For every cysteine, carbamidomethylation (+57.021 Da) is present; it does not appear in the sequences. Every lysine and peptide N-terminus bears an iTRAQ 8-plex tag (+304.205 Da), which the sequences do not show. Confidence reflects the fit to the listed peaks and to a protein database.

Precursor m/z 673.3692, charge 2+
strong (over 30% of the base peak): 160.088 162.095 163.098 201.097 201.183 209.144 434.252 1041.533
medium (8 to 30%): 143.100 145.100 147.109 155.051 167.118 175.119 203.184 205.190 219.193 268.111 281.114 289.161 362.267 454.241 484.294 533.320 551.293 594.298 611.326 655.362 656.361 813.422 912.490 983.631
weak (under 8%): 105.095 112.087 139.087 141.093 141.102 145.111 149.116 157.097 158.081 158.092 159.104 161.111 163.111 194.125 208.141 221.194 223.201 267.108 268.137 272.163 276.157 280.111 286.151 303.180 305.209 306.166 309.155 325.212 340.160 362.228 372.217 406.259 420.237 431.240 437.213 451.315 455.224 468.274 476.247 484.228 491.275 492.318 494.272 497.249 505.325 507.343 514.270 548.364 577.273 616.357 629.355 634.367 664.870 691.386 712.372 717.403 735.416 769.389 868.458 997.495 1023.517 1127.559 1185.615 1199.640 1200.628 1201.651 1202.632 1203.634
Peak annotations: {"b1": 434.252, "y5": 611.326, "y5-NH3": 594.298, "y8": 912.490, "y7": 813.422, "y1": 175.119, "b2": 533.320, "tag ion": 305.209, "b3-H2O": 616.357, "y6": 712.372, "b4-H2O": 717.403, "b4": 735.416, "internal PPN": 309.155, "a2": 505.325, "a1": 406.259, "b3": 634.367, "y4": 514.270, "precursor-NH3++": 664.870, "internal PPNQ": 437.213, "y1-NH3": 158.092, "immonium R-NH3": 112.087, "y2": 303.180, "y5++": 306.166, "y4-NH3": 497.249, "internal PNQ": 340.160, "y2-NH3": 286.151}
Plausible peptides:
- EVTTPPNQR	99%
PTMs: only the fixed ones; Elemental formula: C50[13C]7H96N17[15N]O19; Precursor mass error: -4.9 ppm; Share of listed intensity explained: 24%; Backbone bonds with an ion: 7 of 8; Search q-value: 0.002; Protein's organism: Homo sapiens; Order not fixed by the main ion series: P6-N7

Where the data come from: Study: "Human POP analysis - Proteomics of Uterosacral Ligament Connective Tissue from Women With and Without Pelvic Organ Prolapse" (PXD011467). This sample is of Homo sapiens origin. Conditions of this sample: material: uterosacral ligament connective tissue. enzyme=trypsin. Data acquired on Q Exactive.